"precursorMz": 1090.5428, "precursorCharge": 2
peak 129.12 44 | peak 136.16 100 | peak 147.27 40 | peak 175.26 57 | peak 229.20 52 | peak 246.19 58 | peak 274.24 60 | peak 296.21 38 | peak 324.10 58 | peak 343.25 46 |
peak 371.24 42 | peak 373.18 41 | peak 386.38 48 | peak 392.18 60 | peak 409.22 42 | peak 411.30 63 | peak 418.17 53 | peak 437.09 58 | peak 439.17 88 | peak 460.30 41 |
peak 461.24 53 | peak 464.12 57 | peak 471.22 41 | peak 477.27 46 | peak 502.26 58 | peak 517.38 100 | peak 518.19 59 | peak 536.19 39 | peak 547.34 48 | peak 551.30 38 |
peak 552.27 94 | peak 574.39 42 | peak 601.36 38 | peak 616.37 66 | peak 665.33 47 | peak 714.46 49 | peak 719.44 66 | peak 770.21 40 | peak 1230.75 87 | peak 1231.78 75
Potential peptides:
- LDYC[Carbamidomethyl]LVGEPSSTEIVGDVVK: 99%
Modifications: carbamidomethylation on C4; Elemental formula: C95H154N22O34S; Bond coverage: 10 of 19; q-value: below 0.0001; Precursor neutral mass: 2179.071 Da; Residues the ladder does not order: L1-D2, V6-E8, P9-I14, D17-V18
What each peak is: 147.27 -> y1+ | 246.19 -> y2+ | 460.30 -> y4+ | 517.38 -> y5+ | 616.37 -> y6+ | 1230.75 -> y12+ | 229.20 -> b2+ | 392.18 -> b3+ | 552.27 -> b4+ | 665.33 -> b5+ | 129.12 -> y1-H2O+ | 136.16 -> immonium Y | 1231.78 -> y12+ iso1

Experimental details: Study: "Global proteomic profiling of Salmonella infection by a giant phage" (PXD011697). The sample was obtained from Salmonella phage SPN3US. Experimental condition: material: cells; medium: M9CA medium with glucose. Digestion: trypsin. Instrument for these spectra: Orbitrap Fusion Lumos. Fragment tolerance: 0.5 m/z.